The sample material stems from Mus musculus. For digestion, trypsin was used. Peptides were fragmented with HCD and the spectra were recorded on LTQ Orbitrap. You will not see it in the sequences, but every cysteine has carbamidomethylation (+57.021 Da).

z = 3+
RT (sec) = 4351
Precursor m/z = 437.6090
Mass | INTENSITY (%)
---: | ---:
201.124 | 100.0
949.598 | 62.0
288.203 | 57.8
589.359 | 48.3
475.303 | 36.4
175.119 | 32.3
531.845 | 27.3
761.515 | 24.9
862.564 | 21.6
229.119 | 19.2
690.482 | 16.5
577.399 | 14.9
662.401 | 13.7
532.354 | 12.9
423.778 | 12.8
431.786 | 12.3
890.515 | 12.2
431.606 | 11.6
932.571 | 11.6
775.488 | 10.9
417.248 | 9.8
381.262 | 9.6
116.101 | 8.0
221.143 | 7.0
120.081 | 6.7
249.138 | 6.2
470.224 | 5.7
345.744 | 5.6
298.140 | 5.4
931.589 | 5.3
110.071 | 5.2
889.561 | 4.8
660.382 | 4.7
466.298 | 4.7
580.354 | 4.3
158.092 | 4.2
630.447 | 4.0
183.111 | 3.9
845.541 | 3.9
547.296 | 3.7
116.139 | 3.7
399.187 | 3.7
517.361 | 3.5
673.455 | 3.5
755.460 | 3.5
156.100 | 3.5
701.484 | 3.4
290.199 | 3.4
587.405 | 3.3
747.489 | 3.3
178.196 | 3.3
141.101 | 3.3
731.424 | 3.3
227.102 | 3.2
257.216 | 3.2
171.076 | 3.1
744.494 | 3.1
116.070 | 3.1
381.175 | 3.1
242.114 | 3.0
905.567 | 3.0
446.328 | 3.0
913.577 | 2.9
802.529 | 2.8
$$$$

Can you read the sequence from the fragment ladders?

The precursor ion (m/z 437.6090, charge 3+) has a neutral mass of 1309.805 Da.

y series, C-terminal residue first, counted from water plus a proton (19.018):
y1 175.119: +156.101 = R
y2 288.203: +113.084 = L/I
y3 417.248: +129.045 = E
y4 577.399: +160.151 = K(+32.06)
y5 690.482: +113.083 = L/I
y6 761.515: +71.033 = A
y7 862.564: +101.049 = T
y8 949.598: +87.034 = S
MH+ exceeds the last y ion by 361.21, corresponding to a stretch of undetermined residues

What the steps support is {361.21}STALK[+32.0564]ELR; they leave the rest open. Read L as L or I.

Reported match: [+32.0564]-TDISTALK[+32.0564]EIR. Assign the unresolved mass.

The gap of 361.21 is [+32.0564]-TDI, calculated 361.215.
Calculated mass 1309.806 Da; observed 1309.805 Da.

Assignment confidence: very likely
What each peak is:
201.124	internal IS
949.598	y8
288.203	y2
589.359	y10^2
475.303	y8^2
175.119	y1
531.845	y9^2
761.515	y6
862.564	y7
229.119	internal DI
690.482	y5
577.399	y4
431.786	y7^2
431.606	parent-18^3
932.571	y8-17
417.248	y3
381.262	y6^2
221.143	a2
249.138	b2
345.744	y5^2
931.589	y8-18
466.298	y8-18^2
580.354	y10-18^2
158.092	y1-17
183.111	internal IS-18
845.541	y7-17
673.455	y5-17
290.199	internal K[+32.0564]E
744.494	y6-17
446.328	internal TALK[+32.0564]